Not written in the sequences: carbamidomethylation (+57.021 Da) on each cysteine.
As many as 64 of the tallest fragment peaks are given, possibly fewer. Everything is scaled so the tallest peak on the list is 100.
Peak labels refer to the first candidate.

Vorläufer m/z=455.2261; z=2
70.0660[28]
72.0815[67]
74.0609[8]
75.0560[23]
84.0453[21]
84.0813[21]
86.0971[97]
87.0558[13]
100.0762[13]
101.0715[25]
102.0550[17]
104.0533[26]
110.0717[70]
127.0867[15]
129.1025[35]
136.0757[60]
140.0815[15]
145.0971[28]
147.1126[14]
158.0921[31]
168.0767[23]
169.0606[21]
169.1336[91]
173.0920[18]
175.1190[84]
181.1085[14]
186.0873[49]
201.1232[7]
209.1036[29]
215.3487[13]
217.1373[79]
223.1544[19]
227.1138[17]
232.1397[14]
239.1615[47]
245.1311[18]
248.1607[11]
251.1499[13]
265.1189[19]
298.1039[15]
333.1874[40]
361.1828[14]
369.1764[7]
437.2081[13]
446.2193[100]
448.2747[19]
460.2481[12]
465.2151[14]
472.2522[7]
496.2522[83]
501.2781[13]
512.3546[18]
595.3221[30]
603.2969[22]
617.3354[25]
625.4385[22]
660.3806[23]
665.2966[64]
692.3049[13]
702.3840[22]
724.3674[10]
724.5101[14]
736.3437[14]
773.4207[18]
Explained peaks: 175.12 (y1 +R), 232.14 (y2 +G), 333.19 (y3 +T), 496.25 (y4 +Y), 595.32 (y5 +V), 724.37 (y6 +E), 186.09 (b2 +QG), 168.08 (b2-H2O), 169.06 (b2-NH3), 298.10 (b3-NH3), 101.07 (a1), 158.09 (a2), 446.22 (precursor-H2O^2), 72.08 (imm V), 74.06 (imm T), 84.05 (imm E-H2O), 102.06 (imm E), 136.08 (imm Y)
Candidate: QGEVYTGR
ID confidence: 0.99
Runners-up: none found
PTMs: none
Chemical formula: C38H60N12O14
Theoretical neutral mass: 908.4352 Da
Precursor mass error: +2.7 ppm
Matched intensity: 38%
Source protein: P-loop ATPase (FRAAL0809, Q0RSI4)
Protein positions: 244-251
Residues whose order the peaks leave open: Q1-G2

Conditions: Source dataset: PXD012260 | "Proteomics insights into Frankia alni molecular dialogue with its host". Sample from Frankia alni ACN14a. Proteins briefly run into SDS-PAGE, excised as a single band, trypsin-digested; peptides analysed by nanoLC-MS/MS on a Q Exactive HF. The protein sample was treated with trypsin for digestion.